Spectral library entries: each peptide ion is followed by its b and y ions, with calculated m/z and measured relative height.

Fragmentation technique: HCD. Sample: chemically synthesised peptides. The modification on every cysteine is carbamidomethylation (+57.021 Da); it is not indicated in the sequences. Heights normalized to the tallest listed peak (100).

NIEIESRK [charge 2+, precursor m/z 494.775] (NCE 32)
761.415  100 (y6)
632.373  39 (y5)
228.134  32 (b2)
519.289  22 (y4)
357.177  14 (b3)
437.753  13 (y7^2)
390.246  12 (y3)
381.211  7 (y6^2)
147.113  4 (y1)
874.499  4 (y7)
316.690  2 (y5^2)
842.437  2 (b7)

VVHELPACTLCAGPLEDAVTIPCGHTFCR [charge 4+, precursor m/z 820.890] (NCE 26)
1034.429  100 (y8)
965.451  54 (y17^2)
936.940  44 (y16^2)
1080.985  41 (y19^2)
1000.969  36 (y18^2)
517.718  28 (y8^2)
1248.561  24 (y10)
578.330  22 (b5)
504.253  17 (b9^2)
674.318  17 (y11^2)
767.350  17 (y13^2)
831.872  17 (y14^2)
1007.498  17 (b9)
1120.582  17 (b10)
624.963  15 (y16^3)
746.420  13 (b7)
1347.630  7 (y11)
1351.650  7 (b12)
175.119  6 (y1)
888.414  6 (y15^2)
1137.527  6 (y20^2)
1408.671  6 (b13)
453.729  5 (b8^2)
465.246  5 (b4)
560.795  5 (b10^2)
583.266  5 (y4)
709.837  5 (y12^2)
720.992  5 (y19^3)
336.203  4 (b3)

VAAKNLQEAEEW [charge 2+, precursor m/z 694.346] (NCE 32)
205.097  100 (y1)
171.113  39 (b2)
427.740  35 (b8^2)
854.473  33 (b8)
1054.553  33 (b10)
725.430  31 (b7)
597.372  28 (b6)
925.510  28 (b9)
484.288  25 (b5)
1183.595  21 (b11)
334.140  17 (y2)
463.259  13 (b9^2)
242.150  11 (b3)
363.219  8 (b7^2)
370.245  7 (b4)
1217.580  7 (y10)
463.182  4 (y3)
527.780  3 (b10^2)
592.301  3 (b11^2)
1146.543  3 (y9)
1288.617  3 (y11)
534.219  1 (y4)

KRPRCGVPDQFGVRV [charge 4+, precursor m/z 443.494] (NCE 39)
533.782  100 (b9^2)
430.277  84 (y4)
427.743  35 (b7^2)
577.346  28 (y5)
378.208  18 (b6^2)
597.812  17 (b10^2)
274.187  12 (y2)
373.256  9 (y3)
118.086  5 (y1)
285.203  5 (b2)
476.269  4 (b8^2)
349.698  2 (b5^2)
356.191  2 (b9^3)
705.404  2 (y6)
410.719  1 (y7^2)
820.431  1 (y7)

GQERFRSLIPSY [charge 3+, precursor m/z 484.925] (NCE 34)
544.304  100 (b9^2)
487.762  49 (b8^2)
636.346  48 (b11^2)
182.081  41 (y1)
431.220  17 (b7^2)
366.166  11 (y3)
269.113  8 (y2)
479.250  7 (y4)
592.830  6 (b10^2)
186.087  4 (b2)
387.704  4 (b6^2)

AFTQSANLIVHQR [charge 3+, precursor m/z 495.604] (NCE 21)
633.849  100 (y11^2)
519.296  29 (y9^2)
583.325  21 (y10^2)
219.113  18 (b2)
539.305  8 (y4)
475.780  7 (y8^2)
320.160  5 (b3)
440.236  5 (y3)
652.389  3 (y5)
707.383  3 (y12^2)
270.156  1 (y4^2)
303.178  1 (y2)
1037.585  1 (y9)

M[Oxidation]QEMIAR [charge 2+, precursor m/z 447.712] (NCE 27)
619.323  100 (y5)
490.281  68 (y4)
246.156  37 (y2)
359.240  28 (y3)
276.101  25 (b2)
747.382  23 (y6)
405.144  15 (b3)
175.119  12 (y1)
536.184  6 (b4)
649.268  2 (b5)

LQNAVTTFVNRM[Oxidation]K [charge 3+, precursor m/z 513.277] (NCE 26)
648.840  100 (y11^2)
242.150  37 (b2)
712.869  19 (y12^2)
591.819  15 (y10^2)
556.300  14 (y9^2)
506.766  12 (y8^2)
356.193  4 (b3)
1012.524  4 (y8)
456.242  3 (y7^2)
564.292  3 (y4)
663.361  3 (y5)
147.113  2 (y1)
405.718  2 (y6^2)
427.230  2 (b4)
810.429  2 (y6)
911.477  2 (y7)

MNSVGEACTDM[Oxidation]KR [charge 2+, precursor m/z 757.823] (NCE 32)
1083.456  100 (y9)
246.091  51 (b2)
333.123  50 (b3)
897.392  40 (y7)
826.355  35 (y6)
542.232  25 (y9^2)
635.282  24 (y11^2)
1026.434  22 (y8)
1182.524  20 (y10)
591.766  18 (y10^2)
1269.556  18 (y11)
692.303  17 (y12^2)
666.324  15 (y5)
175.119  13 (y1)
450.249  10 (y3)